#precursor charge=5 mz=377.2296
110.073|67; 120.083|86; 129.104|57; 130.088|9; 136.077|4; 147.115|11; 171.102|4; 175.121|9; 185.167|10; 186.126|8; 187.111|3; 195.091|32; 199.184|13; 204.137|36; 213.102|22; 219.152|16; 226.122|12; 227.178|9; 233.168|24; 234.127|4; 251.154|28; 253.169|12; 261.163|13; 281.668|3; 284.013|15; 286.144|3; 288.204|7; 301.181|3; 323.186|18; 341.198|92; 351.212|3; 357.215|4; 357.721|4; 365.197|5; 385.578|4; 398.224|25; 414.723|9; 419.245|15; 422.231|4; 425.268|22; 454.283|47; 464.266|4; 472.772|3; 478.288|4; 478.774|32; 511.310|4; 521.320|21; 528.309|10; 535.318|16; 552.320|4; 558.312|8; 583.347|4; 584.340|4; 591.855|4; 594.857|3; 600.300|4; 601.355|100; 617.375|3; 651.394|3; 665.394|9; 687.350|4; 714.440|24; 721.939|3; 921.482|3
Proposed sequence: VLRESARDKIIFLHGK
Conf.: strong, 90%
Close rivals: nothing close
Modified residues: none; Formula: C85H144N26O22; Bonds covered: 7 of 15; Protein match: m7GpppX diphosphatase (DCPS, Q96C86); Residues: 52-67; Species: Homo sapiens; Precursor neutral mass: 1881.112 Da
Interpreted peaks: immonium H 110.07, immonium F 120.08, y1-H2O+ 129.10, y1-NH3+ 130.09, y1+ 147.12, y3++ 171.10, a2+ 185.17, y2-H2O+ 186.13, y2-NH3+ 187.11, int(HG) 195.09, int(II-CO) 199.18, y2+ 204.14, int(II) 227.18, int(IF-CO) 233.17, int(LH) 251.15, int(IF) 261.16, y5++ 301.18, y3-H2O+ 323.19, y3+ 341.20, y6++ 357.72, int(FLH) 398.22, y4+ 454.28, int(IFLH) 511.31, b9++ 528.31, y5+ 601.36, y6+ 714.44

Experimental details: The specimen is from Homo sapiens. Protein cleavage by trypsin. MS/MS fragmentation: HCD.